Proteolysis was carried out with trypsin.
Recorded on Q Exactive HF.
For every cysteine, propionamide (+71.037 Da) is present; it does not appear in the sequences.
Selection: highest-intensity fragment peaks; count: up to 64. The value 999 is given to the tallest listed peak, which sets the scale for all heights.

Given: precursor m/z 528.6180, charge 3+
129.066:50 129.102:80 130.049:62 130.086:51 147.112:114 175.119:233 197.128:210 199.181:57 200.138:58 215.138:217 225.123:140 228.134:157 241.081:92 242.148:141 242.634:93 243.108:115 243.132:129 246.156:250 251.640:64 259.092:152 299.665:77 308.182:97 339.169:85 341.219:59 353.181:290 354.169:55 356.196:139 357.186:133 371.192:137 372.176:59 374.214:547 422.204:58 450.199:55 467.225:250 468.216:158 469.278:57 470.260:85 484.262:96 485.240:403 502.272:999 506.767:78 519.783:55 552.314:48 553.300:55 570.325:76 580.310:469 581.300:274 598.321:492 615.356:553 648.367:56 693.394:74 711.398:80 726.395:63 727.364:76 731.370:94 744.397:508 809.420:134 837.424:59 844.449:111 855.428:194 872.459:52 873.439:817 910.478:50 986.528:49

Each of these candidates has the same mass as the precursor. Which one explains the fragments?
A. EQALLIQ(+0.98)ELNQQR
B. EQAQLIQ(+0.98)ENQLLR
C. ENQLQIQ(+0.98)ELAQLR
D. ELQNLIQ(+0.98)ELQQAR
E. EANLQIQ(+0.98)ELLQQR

Answer D: ELQNLIQ(+0.98)ELQQAR. The b and y ion matches total 1 for A, 1 for B, 3 for C, 15 for D and 1 for E.

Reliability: confident, 98%
Explained peaks: y4 (502.272), y7 (873.439), y5 (615.356), y3 (374.214), y6 (744.397), b5 (598.321), b5-H2O (580.310), b4 (485.240), b3-H2O (353.181), b4-H2O (467.225), y2 (246.156), y1 (175.119), a2 (215.138), y7-H2O (855.428), internal NL (228.134), internal Q(+0.98)E (259.092), internal LQ (242.148), b2-H2O (225.123), b3 (371.192), y3-NH3 (357.186), b2 (243.132), internal QN (243.108), y5²⁺ (308.182), y4-H2O (484.262), internal Q(+0.98)E-H2O (241.081), internal NLIQ(+0.98) (470.260), b6 (711.398), y5-NH3²⁺ (299.665), a5 (570.325), y6-NH3 (727.364), b6-H2O (693.394), y4²⁺ (251.640), y6-H2O (726.395), internal IQ(+0.98)E (372.176), internal NLI (341.219), internal NL-CO (200.138), internal LQNL (469.278), b3-NH3 (354.169), y8 (986.528)